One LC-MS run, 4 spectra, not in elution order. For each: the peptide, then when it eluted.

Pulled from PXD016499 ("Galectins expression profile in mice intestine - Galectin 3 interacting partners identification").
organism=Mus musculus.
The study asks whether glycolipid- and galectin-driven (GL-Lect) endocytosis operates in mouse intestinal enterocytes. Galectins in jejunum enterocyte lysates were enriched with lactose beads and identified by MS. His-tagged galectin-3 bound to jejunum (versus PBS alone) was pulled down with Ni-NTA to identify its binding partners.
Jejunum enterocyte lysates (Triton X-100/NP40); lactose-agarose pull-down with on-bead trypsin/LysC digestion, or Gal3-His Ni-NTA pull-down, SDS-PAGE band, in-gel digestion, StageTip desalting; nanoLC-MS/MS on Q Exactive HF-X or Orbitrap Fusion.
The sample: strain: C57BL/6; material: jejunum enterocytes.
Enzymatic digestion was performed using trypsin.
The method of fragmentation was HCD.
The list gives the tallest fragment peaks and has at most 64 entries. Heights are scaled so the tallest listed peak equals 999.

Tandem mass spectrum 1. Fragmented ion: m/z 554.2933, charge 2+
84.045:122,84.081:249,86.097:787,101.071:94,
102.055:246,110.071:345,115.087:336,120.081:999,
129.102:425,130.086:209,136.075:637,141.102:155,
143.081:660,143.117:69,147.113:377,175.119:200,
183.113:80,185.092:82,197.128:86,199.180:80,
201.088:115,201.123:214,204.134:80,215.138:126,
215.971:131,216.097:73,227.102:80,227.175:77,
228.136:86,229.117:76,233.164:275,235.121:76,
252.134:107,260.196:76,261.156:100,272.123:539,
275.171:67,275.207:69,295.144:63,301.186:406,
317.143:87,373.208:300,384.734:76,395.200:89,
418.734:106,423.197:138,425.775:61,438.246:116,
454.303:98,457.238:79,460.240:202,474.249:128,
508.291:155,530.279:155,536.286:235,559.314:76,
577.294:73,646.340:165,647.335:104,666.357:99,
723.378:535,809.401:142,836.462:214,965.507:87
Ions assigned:
147.11	y1
204.13	y2
301.19	y3
438.25	y4
666.36	y6
723.38	y7
836.46	y8
418.73	y8^2
965.51	y9
143.08	b2
272.12	b3
129.10	y1-18
130.09	y1-17
474.25	y9-18^2
395.20	b8-18^2
115.09	a2
201.09	int. AE
201.12	int. LD-28
229.12	int. LD
423.20	int. GLDH
84.05	immonium E-18
84.08	immonium K-17
86.10	immonium L/I
102.06	immonium E
110.07	immonium H
Assignment: AAELGLDHPGK - firm
Eluted at 48.2 min

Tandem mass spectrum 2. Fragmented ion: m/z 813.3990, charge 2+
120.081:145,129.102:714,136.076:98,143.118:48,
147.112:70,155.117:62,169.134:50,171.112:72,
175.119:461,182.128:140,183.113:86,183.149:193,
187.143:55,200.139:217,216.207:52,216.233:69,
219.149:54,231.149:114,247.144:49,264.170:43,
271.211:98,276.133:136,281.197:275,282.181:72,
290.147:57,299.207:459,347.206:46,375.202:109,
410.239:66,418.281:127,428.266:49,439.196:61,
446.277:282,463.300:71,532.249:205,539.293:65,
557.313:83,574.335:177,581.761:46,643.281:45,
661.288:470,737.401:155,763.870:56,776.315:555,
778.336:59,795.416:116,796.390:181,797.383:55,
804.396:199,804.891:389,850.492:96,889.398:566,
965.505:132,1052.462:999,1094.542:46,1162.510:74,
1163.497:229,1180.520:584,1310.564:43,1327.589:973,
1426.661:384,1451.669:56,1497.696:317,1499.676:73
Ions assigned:
175.12	y1
290.15	y2
532.25	y4
661.29	y5
776.32	y6
889.40	y7
1052.46	y8
1180.52	y9
1327.59	y10
1426.66	y11
1497.70	y12
200.14	b2
299.21	b3
446.28	b4
574.34	b5
737.40	b6
850.49	b7
965.51	b8
1094.54	b9
1451.67	b12
643.28	y5-18
1162.51	y9-18
1163.50	y9-17
581.76	y9-18^2
1310.56	y10-17
182.13	b2-18
183.11	b2-17
281.20	b3-18
282.18	b3-17
428.27	b4-18
557.31	b5-17
271.21	a3
418.28	a4
804.40	p-18^2
804.89	p-17^2
143.12	int. AV-28
171.11	int. AV
219.15	int. VF-28
247.14	int. VF
276.13	int. FQ
375.20	int. VFQ
439.20	int. FQY
120.08	immonium F
136.08	immonium Y
Assignment: KAVFQYIDENQDR - firm
Eluted at 49.4 min

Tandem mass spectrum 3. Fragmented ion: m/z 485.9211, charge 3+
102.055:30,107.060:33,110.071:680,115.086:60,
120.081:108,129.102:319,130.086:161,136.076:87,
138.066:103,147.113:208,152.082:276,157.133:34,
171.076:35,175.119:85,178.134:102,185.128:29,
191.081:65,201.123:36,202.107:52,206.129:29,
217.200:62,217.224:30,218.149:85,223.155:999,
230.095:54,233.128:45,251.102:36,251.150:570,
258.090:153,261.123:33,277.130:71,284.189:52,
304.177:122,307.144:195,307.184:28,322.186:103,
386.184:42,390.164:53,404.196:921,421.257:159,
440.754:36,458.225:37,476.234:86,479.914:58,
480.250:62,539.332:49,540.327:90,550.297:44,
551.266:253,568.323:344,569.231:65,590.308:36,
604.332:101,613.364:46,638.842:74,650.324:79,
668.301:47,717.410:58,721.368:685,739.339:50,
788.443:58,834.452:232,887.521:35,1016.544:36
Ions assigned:
147.11	y1
218.15	y2
476.23	y4
604.33	y5
717.41	y6
788.44	y7
887.52	y8
1016.54	y9
590.31	y10^2
638.84	y11^2
277.13	b2
569.23	b4
668.30	b5
739.34	b6
129.10	y1-18
130.09	y1-17
201.12	y2-17
458.23	y4-18
152.08	a1
479.91	p-18^3
480.25	p-17^3
390.16	int. PYE
102.06	immonium E
110.07	immonium H
136.08	immonium Y
Assignment: [Acetyl]-HPYEVAIKEEAK - good
Eluted at 36.9 min

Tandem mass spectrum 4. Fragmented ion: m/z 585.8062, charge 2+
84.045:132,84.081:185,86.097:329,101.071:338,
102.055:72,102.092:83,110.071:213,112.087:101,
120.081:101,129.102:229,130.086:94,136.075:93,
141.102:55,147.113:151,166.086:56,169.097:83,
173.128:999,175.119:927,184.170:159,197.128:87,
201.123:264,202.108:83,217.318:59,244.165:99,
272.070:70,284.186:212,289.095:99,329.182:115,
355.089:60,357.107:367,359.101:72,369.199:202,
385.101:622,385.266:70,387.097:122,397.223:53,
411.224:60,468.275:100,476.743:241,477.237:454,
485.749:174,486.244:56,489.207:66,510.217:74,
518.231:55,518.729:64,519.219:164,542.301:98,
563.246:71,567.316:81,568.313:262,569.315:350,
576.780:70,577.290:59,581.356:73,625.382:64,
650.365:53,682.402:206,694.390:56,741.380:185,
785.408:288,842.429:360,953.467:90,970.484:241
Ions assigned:
175.12	y1
369.20	y2
569.32	y4
682.40	y5
842.43	y6
970.48	y7
485.75	y7^2
201.12	b2
329.18	b3
953.47	y7-17
476.74	y7-18^2
477.24	y7-17^2
173.13	a2
577.29	p-17^2
289.10	int. QC[Carbamidomethyl]
84.05	immonium Q-17
86.10	immonium L/I
101.07	immonium Q
110.07	immonium H
112.09	immonium R-17
Assignment: SIQC[Carbamidomethyl]LTVH[Carbamidomethyl]R - good
Eluted at 31.1 min